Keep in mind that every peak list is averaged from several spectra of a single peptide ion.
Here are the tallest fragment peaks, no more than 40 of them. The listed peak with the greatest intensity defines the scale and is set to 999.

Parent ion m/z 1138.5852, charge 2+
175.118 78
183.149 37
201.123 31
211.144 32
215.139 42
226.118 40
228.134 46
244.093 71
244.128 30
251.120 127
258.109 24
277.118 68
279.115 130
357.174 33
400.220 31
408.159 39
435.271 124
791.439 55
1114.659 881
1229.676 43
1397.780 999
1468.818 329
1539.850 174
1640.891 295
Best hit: MFEN(+0.98)ITAAPADPILGLADLFR (0.99)
Mods: deamidation on N4
Formula: C104H162N24O31S
Cleavages seen: 11 of 20
Peak identities:
y_1 175.118
internal PI-CO 183.149
internal PI 211.144
internal IT 215.139
internal TAA-H2O 226.118
internal TAA 244.128
a_2 251.120
internal FE 277.118
b_2 279.115
internal GLAD 357.174
b_3 408.159
y_3 435.271
y_7 791.439
y_10 1114.659
y_11 1229.676
y_13 1397.780
y_14 1468.818
y_15 1539.850
y_16 1640.891

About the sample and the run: Derived from Escherichia coli. Fragmentation was done with HCD.